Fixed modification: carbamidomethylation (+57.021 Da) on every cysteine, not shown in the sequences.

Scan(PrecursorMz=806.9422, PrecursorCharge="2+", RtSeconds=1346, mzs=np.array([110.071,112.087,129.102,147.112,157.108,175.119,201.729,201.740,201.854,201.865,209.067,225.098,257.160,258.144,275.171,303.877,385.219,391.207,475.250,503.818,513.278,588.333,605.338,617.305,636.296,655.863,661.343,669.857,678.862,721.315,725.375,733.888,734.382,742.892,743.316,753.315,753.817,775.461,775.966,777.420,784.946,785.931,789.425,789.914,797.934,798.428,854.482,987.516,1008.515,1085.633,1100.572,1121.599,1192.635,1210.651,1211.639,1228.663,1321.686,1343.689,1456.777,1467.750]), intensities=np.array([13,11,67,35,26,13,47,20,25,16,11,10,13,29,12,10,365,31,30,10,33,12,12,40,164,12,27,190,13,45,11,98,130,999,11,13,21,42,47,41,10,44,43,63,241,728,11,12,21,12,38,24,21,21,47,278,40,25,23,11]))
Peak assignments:
147.112,y1
275.171,y2
475.250,y4
588.333,y5
987.516,y8
1228.663,y10
1343.689,y11
1456.777,y12
385.219,b3
513.278,b4
605.338,b10^2+
669.857,b11^2+
733.888,b12^2+
129.102,y1-H2O
257.160,y2-H2O
258.144,y2-NH3
1210.651,y10-H2O
1211.639,y10-NH3
1008.515,b8-NH3
1121.599,b9-NH3
1192.635,b10-NH3
1321.686,b11-NH3
661.343,b11-NH3^2+
725.375,b12-NH3^2+
797.934,precursor-H2O^2+
798.428,precursor-NH3^2+
112.087,immonium R-NH3
Rank 1: RIDQLNRELAEQK (prob. 99%)
Modifications: none
Molecular formula: C67H117N23O23
Theoretical neutral mass: 1611.8693 Da
Matched intensity: 54%
Bonds covered: 10 of 12
Protein match: MICOS complex subunit MIC60 (IMMT, Q16891)
Residues: 411-423
Taxon: Homo sapiens
Neutral mass: 1611.870 Da

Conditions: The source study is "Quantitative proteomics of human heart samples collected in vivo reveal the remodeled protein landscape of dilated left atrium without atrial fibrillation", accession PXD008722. This sample is of Homo sapiens origin. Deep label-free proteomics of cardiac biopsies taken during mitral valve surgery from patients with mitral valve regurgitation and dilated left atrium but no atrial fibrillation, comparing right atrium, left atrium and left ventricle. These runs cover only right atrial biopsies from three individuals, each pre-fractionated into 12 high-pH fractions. Proteins were cut into peptides with trypsin. Instrument = Q Exactive; fragmentation = HCD.